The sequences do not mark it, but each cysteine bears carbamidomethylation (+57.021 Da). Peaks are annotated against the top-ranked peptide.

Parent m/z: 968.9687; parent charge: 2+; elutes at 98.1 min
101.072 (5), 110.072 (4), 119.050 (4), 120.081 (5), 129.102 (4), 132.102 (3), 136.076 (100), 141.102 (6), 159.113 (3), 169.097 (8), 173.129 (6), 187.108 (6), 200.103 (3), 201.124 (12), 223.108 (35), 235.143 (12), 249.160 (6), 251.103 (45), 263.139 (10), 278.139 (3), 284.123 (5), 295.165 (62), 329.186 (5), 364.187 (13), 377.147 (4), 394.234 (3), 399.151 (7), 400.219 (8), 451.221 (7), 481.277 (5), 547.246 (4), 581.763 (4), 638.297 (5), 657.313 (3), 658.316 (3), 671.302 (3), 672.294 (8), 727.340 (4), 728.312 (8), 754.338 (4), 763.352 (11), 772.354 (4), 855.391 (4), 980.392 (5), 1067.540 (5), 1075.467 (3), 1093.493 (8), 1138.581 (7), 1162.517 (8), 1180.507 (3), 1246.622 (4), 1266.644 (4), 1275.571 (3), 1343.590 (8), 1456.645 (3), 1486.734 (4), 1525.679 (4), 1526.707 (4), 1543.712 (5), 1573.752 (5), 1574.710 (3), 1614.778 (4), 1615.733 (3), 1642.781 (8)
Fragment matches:
- 132.102: y1 +L
- 295.165: y2 +Y
- 394.234: y3 +V
- 1067.540: y9
- 1138.581: y10 +A
- 1266.644: y11 +Q
- 1486.734: y13 +GY
- 1573.752: y14 +S
- 251.103: b2 +SY
- 364.187: b3 +I
- 451.221: b4 +S
- 671.302: b6 +GY
- 1343.590: b12
- 672.294: b12++
- 1456.645: b13 +L
- 1543.712: b14 +S
- 772.354: b14++
- 1642.781: b15 +V
- 1525.679: b14-H2O
- 763.352: b14-H2O++
- 223.108: a2
- 1614.778: a15
- 159.113: internal-SV-CO
- 169.097: internal-SV-H2O
- 173.129: internal-IS-CO
- 187.108: internal-SV
- 200.103: internal-QA
- 201.124: internal-IS
- 235.143: internal-VY-CO
- 263.139: internal-VY
- 101.072: Imm-Q
- 136.076: Imm-Y
Peptide: SYISGYQASRDDLSVYL
Chance of being right: 99%
PTMs: none | Monoisotopic mass: 1935.9214 Da | Precursor mass error: +0.7 ppm | Matched intensity: 74% | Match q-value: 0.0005 | Precursor neutral mass: 1935.923 Da | Termini: one end was not made by the enzyme | Residues whose order the peaks leave open: S1-Y2, G5-Y6, S9-D12

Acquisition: The analysed material came from Marchantia polymorpha. Enzymatic digestion was performed using trypsin. Measured on Q Exactive (HCD).